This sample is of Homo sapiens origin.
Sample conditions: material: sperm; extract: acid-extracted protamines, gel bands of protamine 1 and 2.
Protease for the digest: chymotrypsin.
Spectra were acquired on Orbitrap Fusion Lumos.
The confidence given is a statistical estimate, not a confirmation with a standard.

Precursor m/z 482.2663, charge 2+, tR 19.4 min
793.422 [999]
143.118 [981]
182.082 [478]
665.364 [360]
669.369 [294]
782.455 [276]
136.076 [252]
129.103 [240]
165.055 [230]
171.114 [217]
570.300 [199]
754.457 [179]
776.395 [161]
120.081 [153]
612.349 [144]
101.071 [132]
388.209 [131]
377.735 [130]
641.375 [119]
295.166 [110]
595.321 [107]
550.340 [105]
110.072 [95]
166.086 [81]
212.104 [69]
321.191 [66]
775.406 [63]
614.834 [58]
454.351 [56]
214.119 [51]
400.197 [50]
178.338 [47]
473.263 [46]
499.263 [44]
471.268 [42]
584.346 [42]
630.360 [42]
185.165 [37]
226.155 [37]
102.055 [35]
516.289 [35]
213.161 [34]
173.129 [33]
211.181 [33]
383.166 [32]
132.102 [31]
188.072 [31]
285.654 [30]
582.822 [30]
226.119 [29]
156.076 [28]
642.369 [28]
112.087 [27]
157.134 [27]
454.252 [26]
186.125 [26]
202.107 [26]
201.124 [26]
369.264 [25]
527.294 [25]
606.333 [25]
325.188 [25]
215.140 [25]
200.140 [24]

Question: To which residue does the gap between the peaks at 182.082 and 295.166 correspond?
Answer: Gap: 113.084 | Match: leucine or isoleucine (L/I) | Residue mass: 113.084

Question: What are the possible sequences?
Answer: GIQDRVLY
Estimated confidence: high, 99%

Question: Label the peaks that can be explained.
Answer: 101.07 (imm. Q); 112.09 (imm. R-NH3); 136.08 (imm. Y); 143.12 (a2); 171.11 (b2); 182.08 (y1); 185.17 (internal VL-CO); 213.16 (internal VL); 285.65 (b5 2+); 295.17 (y2); 369.26 (internal RVL); 388.21 (y6-H2O 2+); 400.20 (internal QDR); 473.26 (prec-H2O 2+); 499.26 (internal QDRV); 550.34 (y4); 570.30 (b5); 641.38 (a6); 665.36 (y5); 669.37 (b6); 754.46 (a7); 775.41 (y6-H2O); 776.40 (y6-NH3); 782.46 (b7); 793.42 (y6)

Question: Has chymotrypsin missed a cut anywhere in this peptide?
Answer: Cleavage was missed after L7, for a total of 1.

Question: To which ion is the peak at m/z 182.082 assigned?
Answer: The peak at m/z 182.082 is y1: the last residue (Y), charge 1+.

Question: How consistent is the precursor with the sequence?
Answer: Since the calculated m/z is 482.2665, the error works out to -0.5 ppm.